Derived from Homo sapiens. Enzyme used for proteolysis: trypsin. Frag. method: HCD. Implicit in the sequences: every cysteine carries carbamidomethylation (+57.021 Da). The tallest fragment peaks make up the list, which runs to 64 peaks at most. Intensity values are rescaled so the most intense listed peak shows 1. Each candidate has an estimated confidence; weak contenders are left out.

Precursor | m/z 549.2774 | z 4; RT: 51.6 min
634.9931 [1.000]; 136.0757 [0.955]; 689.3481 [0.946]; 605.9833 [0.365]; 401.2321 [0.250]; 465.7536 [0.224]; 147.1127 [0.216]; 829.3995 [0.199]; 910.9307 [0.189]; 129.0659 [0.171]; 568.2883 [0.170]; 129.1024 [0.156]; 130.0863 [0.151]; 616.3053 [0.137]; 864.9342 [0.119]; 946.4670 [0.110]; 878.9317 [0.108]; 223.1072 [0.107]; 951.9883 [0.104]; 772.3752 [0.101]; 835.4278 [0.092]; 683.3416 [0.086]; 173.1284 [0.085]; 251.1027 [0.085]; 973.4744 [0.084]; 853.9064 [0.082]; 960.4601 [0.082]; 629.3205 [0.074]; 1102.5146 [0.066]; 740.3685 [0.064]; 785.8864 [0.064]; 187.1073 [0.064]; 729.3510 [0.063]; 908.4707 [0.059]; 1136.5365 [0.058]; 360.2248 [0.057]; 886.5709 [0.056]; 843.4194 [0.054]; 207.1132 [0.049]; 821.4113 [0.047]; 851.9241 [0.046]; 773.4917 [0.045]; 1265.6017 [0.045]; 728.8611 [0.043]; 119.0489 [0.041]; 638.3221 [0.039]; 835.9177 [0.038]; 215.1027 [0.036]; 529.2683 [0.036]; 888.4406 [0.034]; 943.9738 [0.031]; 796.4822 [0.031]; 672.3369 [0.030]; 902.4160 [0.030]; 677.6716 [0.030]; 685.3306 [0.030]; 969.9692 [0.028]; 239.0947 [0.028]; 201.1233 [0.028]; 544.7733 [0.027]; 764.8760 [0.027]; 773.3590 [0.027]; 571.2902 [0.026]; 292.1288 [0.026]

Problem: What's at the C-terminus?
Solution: Lysine, written K.

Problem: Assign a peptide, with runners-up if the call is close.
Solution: GAYSLSIRDWDEIRGDNVK - very high

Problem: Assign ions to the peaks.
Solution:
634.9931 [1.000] y(16)+++; 136.0757 [0.955] imm. Y; 689.3481 [0.946] y(17)+++; 605.9833 [0.365] y(15)+++; 401.2321 [0.250] y(7)++; 465.7536 [0.224] y(8)++; 147.1127 [0.216] y(1); 829.3995 [0.199] ?; 910.9307 [0.189] ?; 129.0659 [0.171] b(2); 568.2883 [0.170] y(14)+++; 129.1024 [0.156] y(1)-H2O; 130.0863 [0.151] y(1)-NH3; 616.3053 [0.137] y(10)++; 864.9342 [0.119] ?; 946.4670 [0.110] b(9)-NH3; 878.9317 [0.108] ?; 223.1072 [0.107] int. YS-CO; 951.9883 [0.104] y(16)++; 772.3752 [0.101] ?; 835.4278 [0.092] ?; 683.3416 [0.086] ?; 173.1284 [0.085] int. SL-CO; 251.1027 [0.085] int. YS; 973.4744 [0.084] ?; 853.9064 [0.082] ?; 960.4601 [0.082] ?; 629.3205 [0.074] ?; 1102.5146 [0.066] ?; 740.3685 [0.064] ?; 785.8864 [0.064] ?; 187.1073 [0.064] ?; 729.3510 [0.063] ?; 908.4707 [0.059] y(15)++; 1136.5365 [0.058] ?; 360.2248 [0.057] y(3); 886.5709 [0.056] ?; 843.4194 [0.054] y(14)-NH3++; 207.1132 [0.049] ?; 821.4113 [0.047] ?; 851.9241 [0.046] y(14)++; 773.4917 [0.045] ?; 1265.6017 [0.045] ?; 728.8611 [0.043] ?; 119.0489 [0.041] ?; 638.3221 [0.039] ?; 835.9177 [0.038] ?; 215.1027 [0.036] ?; 529.2683 [0.036] ?; 888.4406 [0.034] ?; 943.9738 [0.031] ?; 796.4822 [0.031] ?; 672.3369 [0.030] ?; 902.4160 [0.030] ?; 677.6716 [0.030] ?; 685.3306 [0.030] ?; 969.9692 [0.028] ?; 239.0947 [0.028] ?; 201.1233 [0.028] int. SL; 544.7733 [0.027] prec-H2O++++; 764.8760 [0.027] ?; 773.3590 [0.027] ?; 571.2902 [0.026] ?; 292.1288 [0.026] b(3)

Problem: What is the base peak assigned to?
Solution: The ion y(16)+++ gives the peak at m/z 634.9931; it corresponds to the last 16 residues (SLSIRDWDEIRGDNVK), charge 3+.

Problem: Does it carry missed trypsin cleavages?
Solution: The count is 2, after R8 and R14.

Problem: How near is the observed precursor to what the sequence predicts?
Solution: The calculated m/z is 549.2776, so the error is -0.4 ppm.

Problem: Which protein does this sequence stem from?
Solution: Tyrosine-protein kinase Yes (YES1, P07947), residues 192 to 210.